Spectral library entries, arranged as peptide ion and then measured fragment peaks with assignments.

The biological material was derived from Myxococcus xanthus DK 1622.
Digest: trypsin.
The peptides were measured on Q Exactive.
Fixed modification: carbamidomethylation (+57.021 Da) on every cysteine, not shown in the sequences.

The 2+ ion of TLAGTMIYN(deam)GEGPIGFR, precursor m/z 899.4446
BEGIN PEAKS
> 129.103: 7%
> 136.076: 9% = imm(Y)
> 175.119: 18% = y1
> 187.144: 51% = a2
> 212.103: 5% = internal AGT-H2O
> 215.139: 33% = b2
> 217.136: 5%
> 230.114: 9% = internal AGT
> 268.166: 5% = b3-H2O
> 272.105: 9% = internal GTM-H2O
> 284.125: 5% = internal EGP
> 285.156: 5%
> 286.176: 6% = b3
> 290.117: 5% = internal GTM
> 325.187: 7% = b4-H2O
> 343.143: 6%
> 343.199: 6% = b4
> 361.154: 7% = internal AGTM
> 379.209: 12% = y3
> 398.241: 5%
> 408.225: 11%
> 426.235: 12% = b5-H2O
> 446.243: 6%
> 456.228: 7%
> 539.263: 11%
> 557.275: 22% = b6-H2O
> 575.285: 10% = b6
> 646.367: 19% = y6
> 670.363: 7% = b7-H2O
> 723.326: 9%
> 832.431: 60% = y8
> 947.459: 49% = y9
> 1092.526: 5%
> 1110.520: 100% = y10
> 1223.606: 32% = y11
> 1319.661: 5%
> 1354.642: 19% = y12
> 1455.695: 6% = y13
> 1512.703: 9% = y14
> 1583.749: 10% = y15
END PEAKS
Certainty: near certain, 99%

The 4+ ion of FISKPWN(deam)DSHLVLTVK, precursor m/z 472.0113
BEGIN PEAKS
> 130.087: 28% = y1-NH3
> 130.106: 11%
> 136.076: 15%
> 143.118: 9%
> 147.113: 48% = y1
> 157.134: 10%
> 159.092: 20% = imm(W)
> 171.113: 10%
> 175.119: 36%
> 183.149: 18%
> 198.123: 10% = internal SK-H2O
> 199.107: 12%
> 201.123: 19% = internal IS
> 211.144: 10%
> 213.160: 9% = internal LV
> 216.134: 39% = internal SK
> 227.103: 63%
> 228.171: 14% = y2-H2O
> 233.165: 70% = a2
> 246.181: 100% = y2
> 256.144: 23% = internal PW-CO
> 261.158: 9% = b2
> 284.140: 19% = internal PW
> 326.171: 45%
> 340.187: 10%
> 357.214: 9%
> 448.782: 10% = y8++
> 460.311: 12% = y4
> 543.363: 10%
> 545.303: 10%
> 559.377: 13% = y5
> 563.807: 9% = y10++
> 589.305: 11%
> 648.333: 10% = y11-NH3++
> 656.849: 19% = y11++
> 672.462: 10% = y6
> 705.374: 36% = y12++
> 713.467: 10%
> 757.384: 11%
> 1126.604: 24% = y10
END PEAKS
Certainty: very likely, 95%

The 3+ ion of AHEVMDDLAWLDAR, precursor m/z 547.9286
BEGIN PEAKS
> 120.081: 21%
> 129.102: 21%
> 130.065: 9%
> 132.081: 12%
> 136.076: 8%
> 143.118: 5%
> 147.113: 5%
> 157.134: 5%
> 158.092: 8% = y1-NH3
> 159.077: 5%
> 159.092: 65% = imm(W)
> 169.133: 6%
> 170.060: 13%
> 171.113: 6%
> 175.119: 29% = y1
> 187.087: 10%
> 187.144: 4%
> 192.077: 5%
> 197.128: 6%
> 201.123: 11%
> 209.103: 26% = b2
> 230.128: 6% = internal AW-CO
> 246.156: 100% = y2
> 258.124: 9% = internal AW
> 272.178: 8%
> 322.164: 14% = y5-NH3++
> 334.139: 5%
> 335.142: 7%
> 338.146: 30% = b3
> 361.183: 27% = y3
> 437.213: 21% = b4
> 474.268: 41% = y4
> 568.254: 9% = b5
> 590.350: 6%
> 660.347: 57% = y5
> 683.282: 6% = b6
> 731.382: 30% = y6
> 798.308: 51% = b7
> 911.392: 17% = b8
> 982.430: 12% = b9
END PEAKS
Certainty: near certain, 99%

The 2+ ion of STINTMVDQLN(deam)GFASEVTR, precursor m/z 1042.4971
BEGIN PEAKS
> 175.119: 23% = y1
> 187.145: 10%
> 189.087: 9% = b2
> 216.098: 18% = internal NT
> 228.135: 9% = internal IN
> 230.114: 10%
> 276.166: 14% = y2
> 284.160: 19% = b3-H2O
> 301.151: 8%
> 311.171: 10% = internal TIN-H2O
> 329.182: 12% = internal TIN
> 375.236: 9% = y3
> 387.200: 18%
> 399.153: 11%
> 446.204: 9% = internal NTMV
> 481.240: 8%
> 499.252: 22% = b5-H2O
> 512.233: 13%
> 517.266: 14% = b5
> 591.307: 18% = y5
> 612.282: 9%
> 630.289: 16% = b6-H2O
> 631.279: 8% = b6-NH3
> 662.346: 18% = y6
> 729.365: 10% = b7-H2O
> 809.416: 12% = y7
> 866.436: 68% = y8
> 981.464: 100% = y9
> 1094.549: 49% = y10
> 1205.580: 11% = y11-NH3
> 1222.609: 32% = y11
> 1244.566: 17%
> 1337.633: 77% = y12
> 1428.679: 8%
> 1436.703: 54% = y13
> 1543.696: 17%
> 1567.743: 31% = y14
> 1668.775: 14%
> 1713.811: 10%
> 1782.826: 8% = y16
END PEAKS
Certainty: near certain, 99%

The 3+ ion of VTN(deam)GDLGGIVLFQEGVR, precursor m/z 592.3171
BEGIN PEAKS
> 129.102: 11%
> 143.118: 33%
> 171.113: 98%
> 173.129: 18% = a2
> 175.119: 62% = y1
> 185.165: 81%
> 201.123: 14% = b2
> 211.144: 10%
> 213.160: 62%
> 225.160: 24%
> 227.176: 10%
> 233.165: 12%
> 270.181: 72% = internal GIV
> 274.187: 29% = y2
> 284.197: 24%
> 326.244: 13% = internal IVL
> 331.208: 26% = y3
> 339.203: 19%
> 355.270: 12%
> 383.266: 16% = internal GIVL
> 397.282: 16%
> 452.286: 10%
> 460.252: 22% = y4
> 502.293: 28%
> 588.311: 37% = y5
> 615.417: 12%
> 617.326: 36%
> 688.363: 94%
> 715.323: 19% = b8
> 735.379: 84% = y6
> 771.506: 21%
> 801.447: 100%
> 810.397: 11% = b9-H2O
> 828.409: 17% = b9
> 848.462: 57% = y7
> 858.541: 44%
> 914.530: 70%
> 947.531: 26% = y8
> 971.625: 46%
> 1013.596: 24%
END PEAKS
Certainty: very likely, 90%